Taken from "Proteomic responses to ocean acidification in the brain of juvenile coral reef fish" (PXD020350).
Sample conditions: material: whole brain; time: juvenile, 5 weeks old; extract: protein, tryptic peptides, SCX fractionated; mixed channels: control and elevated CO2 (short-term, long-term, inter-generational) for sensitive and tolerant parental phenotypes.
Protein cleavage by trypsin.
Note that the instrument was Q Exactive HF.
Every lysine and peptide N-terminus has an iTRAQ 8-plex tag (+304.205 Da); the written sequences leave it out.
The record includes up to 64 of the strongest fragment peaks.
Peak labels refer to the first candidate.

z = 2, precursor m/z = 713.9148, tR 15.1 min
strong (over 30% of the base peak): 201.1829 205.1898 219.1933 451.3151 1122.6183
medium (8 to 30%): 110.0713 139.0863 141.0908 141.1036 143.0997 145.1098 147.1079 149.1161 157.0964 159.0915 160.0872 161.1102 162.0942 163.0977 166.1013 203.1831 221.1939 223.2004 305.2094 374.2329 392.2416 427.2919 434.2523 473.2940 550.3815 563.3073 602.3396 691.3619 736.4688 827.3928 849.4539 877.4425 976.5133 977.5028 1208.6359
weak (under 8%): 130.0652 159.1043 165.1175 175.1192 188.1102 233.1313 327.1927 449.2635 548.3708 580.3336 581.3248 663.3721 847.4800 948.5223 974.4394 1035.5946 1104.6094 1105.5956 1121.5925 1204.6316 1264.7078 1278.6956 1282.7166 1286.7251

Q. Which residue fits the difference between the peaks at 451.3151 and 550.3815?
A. Delta = 99.0664; match: valine (V) (residue mass 99.0684).

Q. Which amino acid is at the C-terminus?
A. K = lysine.

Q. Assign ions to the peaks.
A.
mz,ion
159.09,immonium W
305.21,cleaved tag
392.24,b1
449.26,b2
451.32,y1
550.38,y2
563.31,b3
663.37,a4
691.36,b4
736.47,y3
847.48,y4-NH3
877.44,b5
976.51,b6
1035.59,y6

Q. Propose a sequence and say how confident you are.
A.
1. SGNQWVK (prob. 0.99)